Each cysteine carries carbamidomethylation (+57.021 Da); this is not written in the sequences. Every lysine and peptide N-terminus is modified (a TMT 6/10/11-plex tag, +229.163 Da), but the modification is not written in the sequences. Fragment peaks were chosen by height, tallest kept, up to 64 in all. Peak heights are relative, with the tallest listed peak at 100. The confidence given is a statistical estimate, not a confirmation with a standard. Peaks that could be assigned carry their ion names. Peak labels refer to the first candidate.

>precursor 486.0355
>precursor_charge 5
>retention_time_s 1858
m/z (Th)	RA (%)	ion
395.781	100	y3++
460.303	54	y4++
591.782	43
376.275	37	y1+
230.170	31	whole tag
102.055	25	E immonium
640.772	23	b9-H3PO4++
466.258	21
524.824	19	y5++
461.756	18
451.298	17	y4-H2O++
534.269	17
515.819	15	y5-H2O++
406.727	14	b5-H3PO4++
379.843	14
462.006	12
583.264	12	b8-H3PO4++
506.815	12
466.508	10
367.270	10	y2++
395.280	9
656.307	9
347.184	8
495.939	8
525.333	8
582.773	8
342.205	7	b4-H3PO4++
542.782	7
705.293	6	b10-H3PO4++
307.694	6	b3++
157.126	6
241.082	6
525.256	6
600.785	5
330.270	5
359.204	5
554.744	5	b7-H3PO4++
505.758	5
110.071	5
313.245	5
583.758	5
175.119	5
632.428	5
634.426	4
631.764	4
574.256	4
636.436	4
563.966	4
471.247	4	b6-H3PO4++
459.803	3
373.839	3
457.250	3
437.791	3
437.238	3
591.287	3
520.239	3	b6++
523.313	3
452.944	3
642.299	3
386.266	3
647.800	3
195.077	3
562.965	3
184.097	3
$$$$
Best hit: RVES(ph)EES(ph)GDEEGKK (very strong, 99%)
Molecular formula: C86[13C]12H165N22[15N]3O41P2
Monoisotopic mass: 2425.1384 Da
Precursor error: +1.1 ppm
Bonds covered: 7 of 13
Protein: Protein phosphatase 1 regulatory subunit 7 (Ppp1r7, Q3UM45)
Location: 21-34
Taxon: Mus musculus
Residues the ladder does not order: R1-E3, S4-E6, S7-D9

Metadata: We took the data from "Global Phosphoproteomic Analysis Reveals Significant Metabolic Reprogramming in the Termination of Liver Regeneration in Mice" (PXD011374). Source organism: Mus musculus. Liver lysed in 8 M urea, reduced, alkylated and trypsin-digested. Peptides TMT-labelled and pooled, fractionated by high-pH reverse-phase HPLC into 12 fractions, IMAC phosphopeptide enrichment, then LC-MS/MS on a Q Exactive Plus. The sample: material: liver; extract: phosphopeptides (IMAC enrichment). The peptides come from proteins digested with trypsin. Note that the data were acquired on Q Exactive Plus with HCD fragmentation.